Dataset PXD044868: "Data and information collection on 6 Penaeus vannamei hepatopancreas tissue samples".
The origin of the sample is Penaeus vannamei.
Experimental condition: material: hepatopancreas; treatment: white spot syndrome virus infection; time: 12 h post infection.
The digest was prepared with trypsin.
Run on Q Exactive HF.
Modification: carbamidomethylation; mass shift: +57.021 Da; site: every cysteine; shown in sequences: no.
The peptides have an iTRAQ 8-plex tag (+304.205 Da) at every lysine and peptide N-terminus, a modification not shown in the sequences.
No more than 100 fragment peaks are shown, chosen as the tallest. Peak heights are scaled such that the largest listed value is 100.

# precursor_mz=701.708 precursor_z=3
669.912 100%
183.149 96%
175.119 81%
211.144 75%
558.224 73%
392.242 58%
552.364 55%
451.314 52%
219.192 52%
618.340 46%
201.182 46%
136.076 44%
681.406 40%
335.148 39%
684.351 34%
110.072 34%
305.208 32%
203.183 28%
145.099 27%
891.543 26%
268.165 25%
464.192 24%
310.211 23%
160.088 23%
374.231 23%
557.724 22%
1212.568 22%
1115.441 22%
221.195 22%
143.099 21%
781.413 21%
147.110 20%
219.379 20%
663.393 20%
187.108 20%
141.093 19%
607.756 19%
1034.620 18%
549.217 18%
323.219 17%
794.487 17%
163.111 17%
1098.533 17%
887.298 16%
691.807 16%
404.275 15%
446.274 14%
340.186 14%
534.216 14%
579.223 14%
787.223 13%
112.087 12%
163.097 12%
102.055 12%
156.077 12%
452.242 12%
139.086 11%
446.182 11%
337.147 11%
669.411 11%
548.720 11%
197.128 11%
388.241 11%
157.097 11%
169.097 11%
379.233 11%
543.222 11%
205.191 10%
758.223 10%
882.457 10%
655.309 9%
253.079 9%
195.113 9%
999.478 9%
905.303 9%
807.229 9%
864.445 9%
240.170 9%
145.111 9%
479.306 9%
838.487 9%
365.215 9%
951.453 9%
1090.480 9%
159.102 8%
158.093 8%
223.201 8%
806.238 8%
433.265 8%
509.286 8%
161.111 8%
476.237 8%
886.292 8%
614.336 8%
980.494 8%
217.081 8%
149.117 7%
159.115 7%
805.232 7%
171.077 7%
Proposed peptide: SPEYTSENPLETK
Estimated confidence: 99%
Calculated monoisotopic mass: 2102.0993 Da | Explained intensity: 23%
Peak labels:
102.055 immonium E
136.076 immonium Y
340.186 internal-PLE
392.242 b1
446.274 y5^2
451.314 y1
552.364 y2
618.340 b3
663.393 y3-18
681.406 y3
781.413 b4
794.487 y4
864.445 b5-18
882.457 b5
891.543 y5
1098.533 b7
1212.568 b8